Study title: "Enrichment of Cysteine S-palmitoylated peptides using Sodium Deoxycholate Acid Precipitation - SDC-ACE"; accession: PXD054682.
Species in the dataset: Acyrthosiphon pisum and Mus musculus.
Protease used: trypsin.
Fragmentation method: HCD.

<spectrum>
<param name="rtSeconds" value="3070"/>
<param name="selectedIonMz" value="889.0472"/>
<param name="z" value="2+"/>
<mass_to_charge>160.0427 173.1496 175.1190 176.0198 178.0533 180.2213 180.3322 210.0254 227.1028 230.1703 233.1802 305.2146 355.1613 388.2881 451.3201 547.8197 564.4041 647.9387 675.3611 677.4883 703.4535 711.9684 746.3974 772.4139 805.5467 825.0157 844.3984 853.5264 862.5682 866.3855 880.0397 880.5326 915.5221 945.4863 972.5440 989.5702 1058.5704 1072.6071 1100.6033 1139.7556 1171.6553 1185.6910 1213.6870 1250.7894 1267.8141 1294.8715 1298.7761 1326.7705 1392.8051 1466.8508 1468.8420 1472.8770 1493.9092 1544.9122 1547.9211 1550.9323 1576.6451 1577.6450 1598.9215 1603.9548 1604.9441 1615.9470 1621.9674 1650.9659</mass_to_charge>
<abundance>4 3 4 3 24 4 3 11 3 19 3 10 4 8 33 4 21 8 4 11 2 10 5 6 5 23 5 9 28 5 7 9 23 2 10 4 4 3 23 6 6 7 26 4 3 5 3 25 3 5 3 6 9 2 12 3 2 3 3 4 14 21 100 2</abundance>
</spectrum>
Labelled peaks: y1 at 451.3201 | y5 at 862.5682 | b9 at 1213.6870 | b10 at 1326.7705 | b6 at 915.5221 | b8 at 1100.6033 | y9^2+ at 825.0157 | y2 at 564.4041 | y3 at 677.4883 | y7^2+ at 711.9684 | b7 at 972.5440 | tag ion at 305.2146 | y10^2+ at 853.5264 | precursor-17^2+ at 880.5326 | y6^2+ at 647.9387 | precursor-18^2+ at 880.0397 | a9 at 1185.6910 | y4 at 805.5467 | y6 at 1294.8715 | b4 at 355.1613 | a10 at 1298.7761 | a8 at 1072.6071 | PE internal at 227.1028 | y7-17^2+ at 703.4535
Sequences that fit:
#1 AGPEQK(+304.21)GQIIK(+304.21), secure
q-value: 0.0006 | Protein: Na(+)/H(+) exchange regulatory cofactor NHE-RF3 (Pdzk1, Q9JIL4) | Neutral mass: 1776.080 Da | Order taken from the database: P3-E4